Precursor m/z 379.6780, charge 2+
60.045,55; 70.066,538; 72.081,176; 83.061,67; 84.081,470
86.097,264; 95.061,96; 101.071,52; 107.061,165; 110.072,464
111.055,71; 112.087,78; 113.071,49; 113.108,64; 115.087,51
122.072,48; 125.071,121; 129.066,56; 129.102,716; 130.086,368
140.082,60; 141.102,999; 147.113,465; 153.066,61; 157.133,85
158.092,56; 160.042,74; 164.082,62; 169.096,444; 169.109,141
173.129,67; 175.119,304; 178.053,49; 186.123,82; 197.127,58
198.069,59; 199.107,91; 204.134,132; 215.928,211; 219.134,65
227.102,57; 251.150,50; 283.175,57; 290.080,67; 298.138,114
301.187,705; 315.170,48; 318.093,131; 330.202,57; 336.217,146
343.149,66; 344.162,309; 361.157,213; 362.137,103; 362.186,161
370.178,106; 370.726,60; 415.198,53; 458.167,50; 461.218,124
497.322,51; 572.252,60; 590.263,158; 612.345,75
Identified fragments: y(1) +K (147.11), y(2) +G (204.13), y(3) +P (301.19), y(4) +C(cam) (461.22), y(5) +E (590.26), b(2) +(+26)-AA (169.10), b(3) +E (298.14), b(4) +C(cam) (458.17), y(1)-H2O (129.10), y(1)-NH3 (130.09), y(2)-H2O (186.12), y(3)-H2O (283.18), y(5)-H2O (572.25), a(2) (141.10), immonium P (70.07), immonium K-NH3 (84.08)
Sequence: (+26)-AAEC(cam)PGK (high)
Error: -1.9 ppm | Explained intensity: 52% | Cleavages seen: 5 of 6 | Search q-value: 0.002 | Source protein: SEC24 homolog D, COPII coat complex component (Sec24d, Q6NXL1) | Residues: 570-576 | Taxon: Mus musculus | Precursor neutral mass: 757.341 Da | Residues whose order the peaks leave open: A1-A2

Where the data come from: The specimen is from Mus musculus. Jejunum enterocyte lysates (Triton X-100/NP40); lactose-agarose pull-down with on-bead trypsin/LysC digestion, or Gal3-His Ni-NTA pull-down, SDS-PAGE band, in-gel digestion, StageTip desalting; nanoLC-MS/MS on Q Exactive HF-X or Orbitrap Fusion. Experimental condition: strain: C57BL/6; material: jejunum enterocytes. The proteins had been digested by trypsin. These are HCD spectra.